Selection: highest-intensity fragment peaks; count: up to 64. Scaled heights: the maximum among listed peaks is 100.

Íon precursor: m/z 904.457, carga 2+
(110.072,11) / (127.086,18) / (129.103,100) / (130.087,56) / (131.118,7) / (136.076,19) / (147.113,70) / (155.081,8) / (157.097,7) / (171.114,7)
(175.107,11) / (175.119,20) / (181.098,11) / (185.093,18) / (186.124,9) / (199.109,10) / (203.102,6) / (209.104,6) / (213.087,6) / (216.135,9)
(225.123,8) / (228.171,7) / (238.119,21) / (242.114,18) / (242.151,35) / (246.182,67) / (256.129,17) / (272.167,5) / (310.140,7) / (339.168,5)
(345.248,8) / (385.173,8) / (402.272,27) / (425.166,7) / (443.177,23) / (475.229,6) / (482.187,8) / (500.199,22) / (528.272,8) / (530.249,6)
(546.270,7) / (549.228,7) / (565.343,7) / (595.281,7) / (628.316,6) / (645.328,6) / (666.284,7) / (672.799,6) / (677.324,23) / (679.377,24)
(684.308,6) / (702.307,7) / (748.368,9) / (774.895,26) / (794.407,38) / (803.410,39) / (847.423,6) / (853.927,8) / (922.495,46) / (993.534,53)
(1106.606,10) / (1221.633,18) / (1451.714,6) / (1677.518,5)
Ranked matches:
- TTGPTEDLAKDNYGVVK, very strong
Formula: C78H126N20O29
Calculated monoisotopic mass: 1806.9000 Da
Matched intensity: 75%
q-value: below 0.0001
Source protein: Aspartate--tRNA ligase, cytoplasmic (NCU00915, Q7SFD2)
Residues: 73-89
Measured neutral mass: 1806.899 Da
Stretches of unproven order: T5-E6
Fragment ions: 147.113 y1 | 246.182 y2 | 345.248 y3 | 402.272 y4 | 565.343 y5 | 679.377 y6 | 794.407 y7 | 922.495 y8 | 993.534 y9 | 1106.606 y10 | 1221.633 y11 | 1451.714 y13 | 774.895 y14^2+ | 803.410 y15^2+ | 853.927 y16^2+ | 203.102 b2 | 702.307 b7 | 129.103 y1-18 | 130.087 y1-17 | 228.171 y2-18 | 185.093 b2-18 | 242.114 b3-18 | 339.168 b4-18 | 175.107 a2 | 127.086 internal GP-28 | 155.081 internal GP | 157.097 internal GV | 171.114 internal PT-28 | 181.098 internal PT-18 | 199.109 internal PT | 238.119 internal TGP-18 | 256.129 internal TGP | 385.173 internal GPTE | 443.177 internal PTED | 136.076 Imm-Y

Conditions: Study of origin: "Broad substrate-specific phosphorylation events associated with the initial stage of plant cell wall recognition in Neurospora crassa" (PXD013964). This sample is of Neurospora crassa origin. Recorded for this sample: strain: FGSC 2489; genotype: wild type; medium: Vogel's salts, pre-grown on 2% sucrose; treatment: D-xylose; dose: 2 mM; time: 2 minute. Proteolysis: trypsin. Source instrument: Q Exactive.